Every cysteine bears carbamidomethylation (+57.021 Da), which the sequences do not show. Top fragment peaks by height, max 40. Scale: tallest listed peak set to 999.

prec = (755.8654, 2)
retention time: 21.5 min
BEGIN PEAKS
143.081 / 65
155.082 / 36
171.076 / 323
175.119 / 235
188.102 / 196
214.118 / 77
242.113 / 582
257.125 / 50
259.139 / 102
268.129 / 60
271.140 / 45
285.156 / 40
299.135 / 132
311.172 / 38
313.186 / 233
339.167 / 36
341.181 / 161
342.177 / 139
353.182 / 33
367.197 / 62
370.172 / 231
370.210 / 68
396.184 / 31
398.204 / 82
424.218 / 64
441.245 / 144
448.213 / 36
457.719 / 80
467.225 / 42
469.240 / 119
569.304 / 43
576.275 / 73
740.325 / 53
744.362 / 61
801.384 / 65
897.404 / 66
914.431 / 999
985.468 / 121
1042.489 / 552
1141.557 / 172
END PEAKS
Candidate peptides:
#1 GAP[Oxidation]GAVGAP[Oxidation]GPAGATGDR (70%)
Neutral mass: 1509.716 Da
Matched peaks:
BEGIN PEAKS
143.081 / 65 = internal P[Oxidation]G-CO
155.082 / 36 = internal GP
171.076 / 323 = internal P[Oxidation]G
175.119 / 235 = y1
188.102 / 196 = ?
214.118 / 77 = a3
242.113 / 582 = b3
257.125 / 50 = ?
259.139 / 102 = ?
268.129 / 60 = internal P[Oxidation]GP
271.140 / 45 = a4
285.156 / 40 = internal GAVG
299.135 / 132 = b4
311.172 / 38 = ?
313.186 / 233 = ?
339.167 / 36 = internal AP[Oxidation]GP
341.181 / 161 = internal P[Oxidation]GAV
342.177 / 139 = a5
353.182 / 33 = ?
367.197 / 62 = ?
370.172 / 231 = b5
370.210 / 68 = ?
396.184 / 31 = ?
398.204 / 82 = internal P[Oxidation]GAVG
424.218 / 64 = ?
441.245 / 144 = a6
448.213 / 36 = y4
457.719 / 80 = y10^2
467.225 / 42 = internal P[Oxidation]GPAGA
469.240 / 119 = b6
569.304 / 43 = ?
576.275 / 73 = y6
740.325 / 53 = ?
744.362 / 61 = y8
801.384 / 65 = y9
897.404 / 66 = y10-NH3
914.431 / 999 = y10
985.468 / 121 = y11
1042.489 / 552 = y12
1141.557 / 172 = y13
END PEAKS

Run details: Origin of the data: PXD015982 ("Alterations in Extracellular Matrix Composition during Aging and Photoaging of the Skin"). The specimen is from Homo sapiens. Protease: trypsin. Source instrument: LTQ Orbitrap Velos.